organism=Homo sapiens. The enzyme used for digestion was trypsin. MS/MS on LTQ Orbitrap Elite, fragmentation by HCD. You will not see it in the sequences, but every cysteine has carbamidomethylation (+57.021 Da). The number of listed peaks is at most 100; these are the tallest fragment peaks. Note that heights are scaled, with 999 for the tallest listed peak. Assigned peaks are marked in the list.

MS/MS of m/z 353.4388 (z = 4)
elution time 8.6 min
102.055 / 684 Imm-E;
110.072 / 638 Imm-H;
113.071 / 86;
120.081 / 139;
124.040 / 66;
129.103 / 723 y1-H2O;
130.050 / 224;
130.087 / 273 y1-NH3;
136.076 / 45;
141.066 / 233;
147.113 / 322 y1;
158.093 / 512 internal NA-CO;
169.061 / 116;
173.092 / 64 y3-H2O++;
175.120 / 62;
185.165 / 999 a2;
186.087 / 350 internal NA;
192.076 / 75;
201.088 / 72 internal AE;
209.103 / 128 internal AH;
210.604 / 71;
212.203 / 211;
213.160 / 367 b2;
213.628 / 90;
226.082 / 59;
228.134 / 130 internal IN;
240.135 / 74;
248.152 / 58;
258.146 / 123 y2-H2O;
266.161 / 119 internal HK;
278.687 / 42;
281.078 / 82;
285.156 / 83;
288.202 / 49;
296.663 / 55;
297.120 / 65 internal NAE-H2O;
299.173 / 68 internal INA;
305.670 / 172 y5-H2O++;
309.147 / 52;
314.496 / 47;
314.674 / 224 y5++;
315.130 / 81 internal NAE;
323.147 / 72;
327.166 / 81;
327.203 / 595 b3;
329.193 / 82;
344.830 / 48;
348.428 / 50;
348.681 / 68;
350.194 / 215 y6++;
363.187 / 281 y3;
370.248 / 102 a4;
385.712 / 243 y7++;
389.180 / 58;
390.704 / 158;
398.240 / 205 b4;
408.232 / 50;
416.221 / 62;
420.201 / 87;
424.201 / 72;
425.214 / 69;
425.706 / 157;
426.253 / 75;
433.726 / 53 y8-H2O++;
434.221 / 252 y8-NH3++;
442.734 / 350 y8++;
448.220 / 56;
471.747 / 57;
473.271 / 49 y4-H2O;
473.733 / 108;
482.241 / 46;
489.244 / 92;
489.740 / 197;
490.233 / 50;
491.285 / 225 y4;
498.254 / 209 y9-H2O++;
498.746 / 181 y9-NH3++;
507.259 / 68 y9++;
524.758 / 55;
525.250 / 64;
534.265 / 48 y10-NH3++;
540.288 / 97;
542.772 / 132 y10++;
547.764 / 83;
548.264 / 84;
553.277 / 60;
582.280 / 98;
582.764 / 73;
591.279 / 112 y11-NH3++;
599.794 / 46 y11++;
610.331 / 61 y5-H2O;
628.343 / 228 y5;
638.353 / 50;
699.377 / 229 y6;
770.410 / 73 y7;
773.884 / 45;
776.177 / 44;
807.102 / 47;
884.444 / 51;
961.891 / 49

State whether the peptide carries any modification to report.
Modifications to report: none.

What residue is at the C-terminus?
Residue: lysine (K).

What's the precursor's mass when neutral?
1409.726 Da [(m/z − 1.00728) × 4].

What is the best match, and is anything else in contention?
1) VINAENAAHKSEK	0.99